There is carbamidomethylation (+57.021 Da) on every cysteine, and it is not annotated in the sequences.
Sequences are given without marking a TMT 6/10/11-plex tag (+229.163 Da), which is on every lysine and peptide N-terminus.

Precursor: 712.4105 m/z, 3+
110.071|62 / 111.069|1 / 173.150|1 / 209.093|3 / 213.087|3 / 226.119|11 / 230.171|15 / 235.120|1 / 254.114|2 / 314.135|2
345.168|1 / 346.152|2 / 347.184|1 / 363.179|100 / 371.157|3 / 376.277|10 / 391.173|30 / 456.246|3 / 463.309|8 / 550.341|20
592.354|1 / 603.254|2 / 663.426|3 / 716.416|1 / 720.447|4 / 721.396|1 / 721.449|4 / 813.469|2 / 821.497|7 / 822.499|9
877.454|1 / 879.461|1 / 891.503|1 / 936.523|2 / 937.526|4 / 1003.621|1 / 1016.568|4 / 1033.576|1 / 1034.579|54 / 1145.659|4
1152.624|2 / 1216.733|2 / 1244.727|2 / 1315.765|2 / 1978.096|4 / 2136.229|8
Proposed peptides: {"SVEKENVAVESEK": 0.90}
Modifications: only the fixed ones
Molecular formula: C84[13C]12H162N19[15N]3O31
Explained intensity: 10%
Marked peaks: 230.171 is whole tag; 376.277 is y1; 592.354 is y3; 721.396 is y4; 891.503 is y6; 1145.659 is b6; 1216.733 is a7; 1244.727 is b7; 1315.765 is b8

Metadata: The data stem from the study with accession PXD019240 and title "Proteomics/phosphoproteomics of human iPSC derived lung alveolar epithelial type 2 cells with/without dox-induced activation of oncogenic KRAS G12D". Organism: Homo sapiens. Proteins were digested with trypsin. Instrument | Q Exactive HF-X. Where isotope peaks gave a fragment's charge, it was converted to its singly charged m/z.